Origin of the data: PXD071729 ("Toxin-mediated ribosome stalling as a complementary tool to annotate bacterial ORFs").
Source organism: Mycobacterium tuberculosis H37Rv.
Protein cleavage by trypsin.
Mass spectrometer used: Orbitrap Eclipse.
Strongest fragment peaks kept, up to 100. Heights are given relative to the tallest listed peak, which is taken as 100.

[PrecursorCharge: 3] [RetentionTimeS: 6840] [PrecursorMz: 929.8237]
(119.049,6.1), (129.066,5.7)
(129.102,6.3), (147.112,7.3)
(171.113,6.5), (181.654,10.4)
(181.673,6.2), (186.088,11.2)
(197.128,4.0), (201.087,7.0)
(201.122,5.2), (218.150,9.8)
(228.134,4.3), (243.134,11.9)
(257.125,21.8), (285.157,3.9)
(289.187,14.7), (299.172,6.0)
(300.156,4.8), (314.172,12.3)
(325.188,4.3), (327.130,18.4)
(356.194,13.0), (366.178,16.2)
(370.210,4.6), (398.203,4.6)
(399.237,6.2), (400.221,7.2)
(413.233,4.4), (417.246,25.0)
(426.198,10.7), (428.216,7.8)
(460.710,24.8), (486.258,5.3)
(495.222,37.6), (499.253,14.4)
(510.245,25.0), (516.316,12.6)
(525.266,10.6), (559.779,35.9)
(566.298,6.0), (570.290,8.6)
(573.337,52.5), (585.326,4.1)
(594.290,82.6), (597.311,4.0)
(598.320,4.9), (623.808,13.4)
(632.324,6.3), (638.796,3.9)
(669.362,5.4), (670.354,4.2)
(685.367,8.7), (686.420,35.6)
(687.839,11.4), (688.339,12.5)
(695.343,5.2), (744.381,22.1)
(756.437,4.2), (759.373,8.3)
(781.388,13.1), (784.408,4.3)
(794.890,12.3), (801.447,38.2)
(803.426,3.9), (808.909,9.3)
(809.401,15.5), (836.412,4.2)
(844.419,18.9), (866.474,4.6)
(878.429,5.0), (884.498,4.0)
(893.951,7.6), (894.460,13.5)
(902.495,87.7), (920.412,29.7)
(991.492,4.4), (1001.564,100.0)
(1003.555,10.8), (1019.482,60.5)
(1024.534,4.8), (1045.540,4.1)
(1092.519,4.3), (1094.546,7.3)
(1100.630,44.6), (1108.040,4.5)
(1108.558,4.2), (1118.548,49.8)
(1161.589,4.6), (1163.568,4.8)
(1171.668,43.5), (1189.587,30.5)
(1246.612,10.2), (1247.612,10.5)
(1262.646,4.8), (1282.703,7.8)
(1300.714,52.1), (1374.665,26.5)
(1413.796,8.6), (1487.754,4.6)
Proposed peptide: DIHEVPNDVVAGQIEAVVTDIGVQAAK
Estimated confidence: 0.99
PTMs: none | Formula: C121H199N33O42 | Matched intensity: 84% | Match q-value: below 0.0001 | Source protein: Hydroxymethylpyrimidine/phosphomethylpyrimidine kinase (thiD, P9WG77) | Taxon: Mycobacterium tuberculosis | Observed mass: 2786.449 Da | Stretches of unproven order: D1-H3, P6-D8
Explained peaks:
y10+ 1001.564
y9+ 902.495
b5+ 594.290
b9+ 1019.482
y6+ 573.337
y13+ 1300.714
b10+ 1118.548
y11+ 1100.630
y12+ 1171.668
y8+ 801.447
b4+ 495.222
b10++ 559.779
y7+ 686.420
b11+ 1189.587
b8+ 920.412
b13+ 1374.665
y4+ 417.246
b9++ 510.245
b8++ 460.710
b14++ 744.381
internal AGQ 257.125
b16++ 844.419
internal PND 327.130
b3+ 366.178
y3+ 289.187
b17++ isotope 894.460
b12++ 623.808
internal VAGQ 356.194
y5+ 516.316
b13++ isotope 688.339
internal DVV 314.172
internal IE 243.134
b13++ 687.839
internal GQ 186.088
internal VPND 426.198
internal PNDVV 525.266
b12+ isotope 1247.612
b12+ 1246.612
y2+ 218.150
y14+ 1413.796
internal NDVV 428.216
y13-H2O+ 1282.703
b17++ 893.951
y1+ 147.112
y4-NH3+ 400.221
internal EA 201.087
internal VA 171.113
y1-H2O+ 129.102
y4-H2O+ 399.237
a5+ 566.298
internal GQI 299.172
internal AG 129.066
a2+ 201.122
internal EAV 300.156
a11+ 1161.589
b14+ 1487.754
internal AGQI 370.210
a9+ 991.492
internal VQ 228.134
internal VP 197.128
internal GVQ 285.157